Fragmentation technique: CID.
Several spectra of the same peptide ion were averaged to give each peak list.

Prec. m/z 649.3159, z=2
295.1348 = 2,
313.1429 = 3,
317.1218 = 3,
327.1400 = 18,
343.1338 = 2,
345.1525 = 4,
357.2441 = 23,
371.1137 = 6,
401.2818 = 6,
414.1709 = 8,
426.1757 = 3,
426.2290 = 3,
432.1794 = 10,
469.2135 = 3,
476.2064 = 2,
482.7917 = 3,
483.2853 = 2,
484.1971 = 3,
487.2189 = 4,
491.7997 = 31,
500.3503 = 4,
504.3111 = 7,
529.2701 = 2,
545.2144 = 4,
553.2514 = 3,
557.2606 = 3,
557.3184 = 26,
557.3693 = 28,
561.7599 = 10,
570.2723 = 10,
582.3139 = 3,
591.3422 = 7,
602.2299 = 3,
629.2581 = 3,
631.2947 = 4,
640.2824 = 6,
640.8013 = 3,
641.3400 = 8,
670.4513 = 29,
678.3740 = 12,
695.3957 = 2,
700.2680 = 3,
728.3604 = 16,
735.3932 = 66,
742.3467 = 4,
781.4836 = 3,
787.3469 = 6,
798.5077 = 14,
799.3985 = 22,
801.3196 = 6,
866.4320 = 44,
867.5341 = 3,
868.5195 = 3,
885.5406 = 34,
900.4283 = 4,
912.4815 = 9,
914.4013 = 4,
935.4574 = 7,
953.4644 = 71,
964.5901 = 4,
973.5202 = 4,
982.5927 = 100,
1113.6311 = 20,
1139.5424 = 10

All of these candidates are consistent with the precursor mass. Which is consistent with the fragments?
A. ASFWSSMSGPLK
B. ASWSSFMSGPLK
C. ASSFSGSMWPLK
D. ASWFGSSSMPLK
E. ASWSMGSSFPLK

ASWSMGSSFPLK, option E. Matches among the b and y ions: 3 for A, 7 for B, 3 for C, 5 for D and 11 for E.

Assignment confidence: confident
Annotated peaks: 327.1400 (b_3-H2O) | 345.1525 (b_3) | 357.2441 (y_3) | 414.1709 (b_4-H2O) | 432.1794 (b_4) | 504.3111 (y_4) | 545.2144 (b_5-H2O) | 561.7599 (y_10-NH3^2+) | 570.2723 (y_10^2+) | 591.3422 (y_5) | 602.2299 (b_6-H2O) | 640.8013 (p-NH3^2+) | 678.3740 (y_6) | 735.3932 (y_7) | 866.4320 (y_8) | 935.4574 (y_9-H2O) | 953.4644 (y_9) | 1139.5424 (y_10)